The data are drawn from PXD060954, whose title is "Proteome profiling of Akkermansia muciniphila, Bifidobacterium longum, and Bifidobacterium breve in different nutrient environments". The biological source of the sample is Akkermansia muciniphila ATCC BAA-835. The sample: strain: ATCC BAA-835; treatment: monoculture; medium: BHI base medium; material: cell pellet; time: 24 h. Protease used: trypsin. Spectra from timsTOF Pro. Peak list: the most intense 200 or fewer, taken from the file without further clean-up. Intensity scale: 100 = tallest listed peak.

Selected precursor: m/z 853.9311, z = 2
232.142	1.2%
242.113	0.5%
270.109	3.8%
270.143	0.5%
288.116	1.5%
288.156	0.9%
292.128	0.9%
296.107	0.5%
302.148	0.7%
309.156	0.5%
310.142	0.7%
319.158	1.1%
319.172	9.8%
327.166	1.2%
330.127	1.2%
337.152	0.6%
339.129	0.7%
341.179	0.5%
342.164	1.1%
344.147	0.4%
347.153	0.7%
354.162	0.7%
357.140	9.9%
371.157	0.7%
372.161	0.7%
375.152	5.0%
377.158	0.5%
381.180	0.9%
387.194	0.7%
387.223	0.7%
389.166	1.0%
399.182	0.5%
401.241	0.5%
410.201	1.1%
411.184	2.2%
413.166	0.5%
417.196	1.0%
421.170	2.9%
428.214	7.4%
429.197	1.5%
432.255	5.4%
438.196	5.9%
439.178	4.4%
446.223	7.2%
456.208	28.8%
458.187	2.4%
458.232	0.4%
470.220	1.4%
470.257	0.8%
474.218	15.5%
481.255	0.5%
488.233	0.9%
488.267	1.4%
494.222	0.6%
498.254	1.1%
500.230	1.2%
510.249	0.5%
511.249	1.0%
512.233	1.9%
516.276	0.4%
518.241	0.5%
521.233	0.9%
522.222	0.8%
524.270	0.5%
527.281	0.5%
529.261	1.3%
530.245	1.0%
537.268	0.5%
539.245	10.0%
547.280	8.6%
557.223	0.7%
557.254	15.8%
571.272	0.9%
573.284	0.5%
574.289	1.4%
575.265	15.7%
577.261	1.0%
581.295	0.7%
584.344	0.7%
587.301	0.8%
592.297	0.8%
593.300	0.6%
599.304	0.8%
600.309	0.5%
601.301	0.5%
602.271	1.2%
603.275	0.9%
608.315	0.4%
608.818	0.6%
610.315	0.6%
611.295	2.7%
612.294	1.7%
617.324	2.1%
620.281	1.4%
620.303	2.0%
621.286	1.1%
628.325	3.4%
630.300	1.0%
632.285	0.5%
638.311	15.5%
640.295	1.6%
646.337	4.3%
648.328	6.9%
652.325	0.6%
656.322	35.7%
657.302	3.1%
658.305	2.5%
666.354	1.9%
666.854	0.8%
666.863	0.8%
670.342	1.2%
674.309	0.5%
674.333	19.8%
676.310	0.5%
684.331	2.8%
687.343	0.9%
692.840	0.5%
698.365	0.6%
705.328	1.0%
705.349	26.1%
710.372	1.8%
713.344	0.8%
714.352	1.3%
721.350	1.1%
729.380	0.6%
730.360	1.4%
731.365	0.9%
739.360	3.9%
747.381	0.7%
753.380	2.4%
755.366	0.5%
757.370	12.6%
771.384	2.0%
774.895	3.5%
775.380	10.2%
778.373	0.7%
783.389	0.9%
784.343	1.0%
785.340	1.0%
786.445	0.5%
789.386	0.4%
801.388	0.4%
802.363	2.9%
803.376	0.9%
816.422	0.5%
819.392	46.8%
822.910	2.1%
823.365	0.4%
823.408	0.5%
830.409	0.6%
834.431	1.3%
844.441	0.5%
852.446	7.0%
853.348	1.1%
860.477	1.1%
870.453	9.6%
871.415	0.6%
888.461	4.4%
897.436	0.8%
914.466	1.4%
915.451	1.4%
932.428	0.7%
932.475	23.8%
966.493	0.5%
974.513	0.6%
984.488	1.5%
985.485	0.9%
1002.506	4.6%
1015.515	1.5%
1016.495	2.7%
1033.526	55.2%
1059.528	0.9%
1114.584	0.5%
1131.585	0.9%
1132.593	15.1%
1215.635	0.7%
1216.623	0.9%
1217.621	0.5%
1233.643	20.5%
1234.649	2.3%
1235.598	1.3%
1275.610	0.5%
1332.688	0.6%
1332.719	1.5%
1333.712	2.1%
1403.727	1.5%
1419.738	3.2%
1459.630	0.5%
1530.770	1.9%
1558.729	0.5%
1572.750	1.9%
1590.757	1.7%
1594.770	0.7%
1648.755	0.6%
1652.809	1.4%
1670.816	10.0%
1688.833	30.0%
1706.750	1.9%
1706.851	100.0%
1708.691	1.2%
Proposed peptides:
* GTESVTVTLNGTDISGR (0.99)
Explained intensity: 72%
Backbone bonds with an ion: 14 of 16
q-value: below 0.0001
Species: Akkermansia muciniphila
Observed mass: 1705.848 Da
Fragment ions:
* 232.14 = y2
* 319.17 = y3
* 432.26 = y4
* 547.28 = y5
* 648.33 = y6
* 705.35 = y7
* 819.39 = y8
* 410.20 = y8²⁺
* 932.48 = y9
* 1033.53 = y10
* 1132.59 = y11
* 1233.64 = y12
* 617.32 = y12²⁺
* 1332.72 = y13
* 1419.74 = y14
* 710.37 = y14²⁺
* 774.90 = y15²⁺
* 288.12 = b3
* 375.15 = b4
* 474.22 = b5
* 575.27 = b6
* 674.33 = b7
* 775.38 = b8
* 888.46 = b9
* 1002.51 = b10
* 1059.53 = b11
* 1275.61 = b13
* 302.15 = y3-NH3
* 687.34 = y7-H2O
* 801.39 = y8-H2O
* 802.36 = y8-NH3
* 914.47 = y9-H2O
* 915.45 = y9-NH3
* 458.23 = y9-NH3²⁺
* 1015.52 = y10-H2O
* 1016.50 = y10-NH3
* 1114.58 = y11-H2O
* 1215.64 = y12-H2O
* 1216.62 = y12-NH3
* 608.32 = y12-H2O²⁺
* 1530.77 = y15-H2O
* 270.11 = b3-H2O
* 357.14 = b4-H2O
* 456.21 = b5-H2O
* 557.25 = b6-H2O
* 656.32 = b7-H2O
* 757.37 = b8-H2O
* 870.45 = b9-H2O
* 984.49 = b10-H2O
* 347.15 = a4
* 446.22 = a5
* 646.34 = a7
* 747.38 = a8
* 974.51 = a10
* 1706.85 = parent
* 270.14 = int(SVT-H2O)
* 288.16 = int(SVT)
* 387.22 = int(SVTV)
* 401.24 = int(VTVT)
* 417.20 = int(TESV)
* 608.82 = y12-H2O²⁺ isotope
* 985.49 = b10-H2O isotope
* 1217.62 = y12-NH3 isotope
* 1234.65 = y12 isotope
* 1333.71 = y13 isotope